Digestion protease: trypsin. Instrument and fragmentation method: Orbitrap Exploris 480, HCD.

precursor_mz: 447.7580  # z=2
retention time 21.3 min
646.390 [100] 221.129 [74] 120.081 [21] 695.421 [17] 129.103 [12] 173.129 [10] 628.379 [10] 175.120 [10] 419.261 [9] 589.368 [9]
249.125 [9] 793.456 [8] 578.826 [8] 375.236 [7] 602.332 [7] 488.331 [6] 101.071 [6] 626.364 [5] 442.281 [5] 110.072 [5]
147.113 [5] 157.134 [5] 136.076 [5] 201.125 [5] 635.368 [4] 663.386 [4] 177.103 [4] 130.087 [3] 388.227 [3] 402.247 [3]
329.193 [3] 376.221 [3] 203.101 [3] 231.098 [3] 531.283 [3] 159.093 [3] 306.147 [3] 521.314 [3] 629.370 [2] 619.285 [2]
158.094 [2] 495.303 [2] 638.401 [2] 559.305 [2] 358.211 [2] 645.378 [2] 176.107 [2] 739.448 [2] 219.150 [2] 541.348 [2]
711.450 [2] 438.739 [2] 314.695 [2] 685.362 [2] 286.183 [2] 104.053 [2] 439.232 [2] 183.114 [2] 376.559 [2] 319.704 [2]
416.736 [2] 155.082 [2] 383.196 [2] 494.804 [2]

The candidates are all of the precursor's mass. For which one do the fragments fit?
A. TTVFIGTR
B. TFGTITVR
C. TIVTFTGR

B, i.e. TFGTITVR. Matches (b and y ions) = 3 for A, 7 for B and 2 for C.

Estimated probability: 0.98
Fragment ions:
175.120,y1
375.236,y3
589.368,y5
646.390,y6
793.456,y7
249.125,b2
306.147,b3
158.094,y1-NH3
358.211,y3-NH3
286.183,y5-H2O++
628.379,y6-H2O
629.370,y6-NH3
314.695,y6-H2O++
388.227,y7-H2O++
221.129,a2
120.081,immonium F
Looks chimeric with: SLGPVLGPR (2+), giving b2 201.125, y3 329.193, y4 442.281, y5 541.348, y6 638.401, y7 695.421